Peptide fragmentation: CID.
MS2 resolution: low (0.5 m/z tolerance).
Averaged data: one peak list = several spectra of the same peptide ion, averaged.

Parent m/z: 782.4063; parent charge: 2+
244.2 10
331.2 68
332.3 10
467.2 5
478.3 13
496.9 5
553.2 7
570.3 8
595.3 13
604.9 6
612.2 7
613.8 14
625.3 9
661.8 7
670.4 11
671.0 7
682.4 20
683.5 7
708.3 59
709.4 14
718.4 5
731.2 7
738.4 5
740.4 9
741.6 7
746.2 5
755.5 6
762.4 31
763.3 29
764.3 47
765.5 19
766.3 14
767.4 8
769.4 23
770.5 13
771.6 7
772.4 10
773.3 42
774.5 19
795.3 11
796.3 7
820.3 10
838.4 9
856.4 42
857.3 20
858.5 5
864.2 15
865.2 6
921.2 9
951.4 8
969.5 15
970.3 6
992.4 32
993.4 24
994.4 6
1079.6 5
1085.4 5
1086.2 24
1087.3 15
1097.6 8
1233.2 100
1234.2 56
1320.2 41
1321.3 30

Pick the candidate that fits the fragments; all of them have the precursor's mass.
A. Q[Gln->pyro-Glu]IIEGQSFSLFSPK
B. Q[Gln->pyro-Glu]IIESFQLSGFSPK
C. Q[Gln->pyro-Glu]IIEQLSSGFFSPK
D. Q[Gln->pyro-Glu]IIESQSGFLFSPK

C; Q[Gln->pyro-Glu]IIEQLSSGFFSPK. In terms of matched b and y ions, the counts are 10 for A, 10 for B, 18 for C and 14 for D.

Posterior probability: 99%
Marked peaks:
- y2 +PK, 244.2
- y3 +S, 331.2
- y4 +F, 478.3
- y5 +F, 625.3
- y6 +G, 682.4
- y7 +S, 769.4
- y8 +S, 856.4
- y9 +L, 969.5
- y10 +Q, 1097.6
- y11(2+) +E, 613.8
- y12(2+) +I, 670.4
- b4, 467.2
- b5 +Q, 595.3
- b6 +L, 708.3
- b7 +S, 795.3
- y8-H2O, 838.4
- y9-H2O, 951.4
- y10-H2O, 1079.6
- y11-H2O(2+), 604.9
- p-H2O(2+), 773.3
- y6 isotope, 683.5
- b6 isotope, 709.4
- y7 isotope, 770.5
- b7 isotope, 796.3
- y8 isotope, 857.3